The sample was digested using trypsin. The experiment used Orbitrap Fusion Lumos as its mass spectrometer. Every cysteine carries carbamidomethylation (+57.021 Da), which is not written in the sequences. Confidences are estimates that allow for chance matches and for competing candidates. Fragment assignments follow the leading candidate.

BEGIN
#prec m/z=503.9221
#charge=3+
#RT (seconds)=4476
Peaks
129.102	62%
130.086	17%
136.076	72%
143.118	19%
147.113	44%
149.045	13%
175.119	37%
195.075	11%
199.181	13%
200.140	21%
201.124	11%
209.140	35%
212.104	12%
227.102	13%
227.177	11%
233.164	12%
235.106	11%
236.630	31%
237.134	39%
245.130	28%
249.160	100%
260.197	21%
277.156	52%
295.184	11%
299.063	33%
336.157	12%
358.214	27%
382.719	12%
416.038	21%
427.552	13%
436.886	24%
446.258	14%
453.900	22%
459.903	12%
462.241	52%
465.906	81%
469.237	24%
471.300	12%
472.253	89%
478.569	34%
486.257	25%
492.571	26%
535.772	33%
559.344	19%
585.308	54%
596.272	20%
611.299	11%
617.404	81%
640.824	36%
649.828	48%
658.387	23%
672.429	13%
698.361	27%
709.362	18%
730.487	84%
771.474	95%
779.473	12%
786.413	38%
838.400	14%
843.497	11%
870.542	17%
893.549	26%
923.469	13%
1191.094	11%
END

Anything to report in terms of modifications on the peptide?
No, none.

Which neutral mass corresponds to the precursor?
M = (m/z − 1.00728) × 3 = 1508.744 Da.

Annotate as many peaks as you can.
175.119 [y1 +R] | 472.253 [y4 +PAE] | 236.630 [y4(2+)] | 786.413 [y7 +GEK] | 923.469 [y8 +H] | 462.241 [y8(2+)] | 535.772 [y9(2+) +F] | 585.308 [y10(2+) +V] | 649.828 [y11(2+) +E] | 698.361 [y12(2+) +P] | 465.906 [y12(3+)] | 212.104 [b2 +NP] | 640.824 [y11-H2O(2+)] | 195.075 [b2-NH3]

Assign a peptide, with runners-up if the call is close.
NPEVFHGEKPAER [99%]